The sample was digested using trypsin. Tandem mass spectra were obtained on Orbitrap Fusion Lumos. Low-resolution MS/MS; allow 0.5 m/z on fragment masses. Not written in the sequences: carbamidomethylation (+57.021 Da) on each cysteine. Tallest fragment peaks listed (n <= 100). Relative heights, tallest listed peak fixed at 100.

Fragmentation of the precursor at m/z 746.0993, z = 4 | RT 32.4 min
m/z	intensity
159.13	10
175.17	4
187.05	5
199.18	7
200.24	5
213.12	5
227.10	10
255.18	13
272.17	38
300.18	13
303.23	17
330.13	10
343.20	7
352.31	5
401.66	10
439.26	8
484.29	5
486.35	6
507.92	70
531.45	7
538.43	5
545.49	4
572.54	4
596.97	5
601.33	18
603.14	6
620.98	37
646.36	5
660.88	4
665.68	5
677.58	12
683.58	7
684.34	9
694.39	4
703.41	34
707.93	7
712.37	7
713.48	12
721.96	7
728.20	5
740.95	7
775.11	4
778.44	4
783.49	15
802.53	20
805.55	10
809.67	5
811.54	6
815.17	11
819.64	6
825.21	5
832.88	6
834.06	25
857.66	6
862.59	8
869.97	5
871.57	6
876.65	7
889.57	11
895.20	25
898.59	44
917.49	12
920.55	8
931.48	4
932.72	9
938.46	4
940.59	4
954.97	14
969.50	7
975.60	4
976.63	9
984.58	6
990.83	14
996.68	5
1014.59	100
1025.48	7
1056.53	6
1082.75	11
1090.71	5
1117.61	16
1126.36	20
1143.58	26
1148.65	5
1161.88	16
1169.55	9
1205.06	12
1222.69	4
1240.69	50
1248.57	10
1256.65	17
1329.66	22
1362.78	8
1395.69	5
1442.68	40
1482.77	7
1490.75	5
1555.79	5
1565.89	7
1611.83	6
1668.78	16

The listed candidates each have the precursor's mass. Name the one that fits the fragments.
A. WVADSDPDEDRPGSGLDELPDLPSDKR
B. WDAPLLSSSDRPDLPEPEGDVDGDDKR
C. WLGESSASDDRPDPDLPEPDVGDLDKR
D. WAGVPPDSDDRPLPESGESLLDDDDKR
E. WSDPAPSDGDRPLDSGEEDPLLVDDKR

WLGESSASDDRPDPDLPEPDVGDLDKR, candidate C.

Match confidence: very strong
Peak labels: 159.13 [W immonium]; 175.17 [y1]; 272.17 [a2]; 300.18 [b2]; 303.23 [y2]; 352.31 [y6^2+]; 401.66 [y7^2+]; 486.35 [b4]; 507.92 [y9^2+]; 531.45 [y4]; 620.98 [y11^2+]; 646.36 [y5]; 677.58 [y12^2+]; 703.41 [y6]; 783.49 [y14^2+]; 802.53 [y7]; 815.17 [b15^2+]; 862.59 [b16-18^2+]; 871.57 [b16^2+]; 889.57 [y16^2+]; 917.49 [y8]; 932.72 [y26^3+]; 975.60 [b18-18^2+]; 984.58 [b18^2+]; 1014.59 [y9]; 1082.75 [y19^2+]; 1090.71 [b20^2+]; 1126.36 [y20^2+]; 1143.58 [y10]; 1161.88 [y21^2+]; 1205.06 [y22^2+]; 1222.69 [y11-18]; 1240.69 [y11]; 1248.57 [y23^2+]; 1565.89 [y14]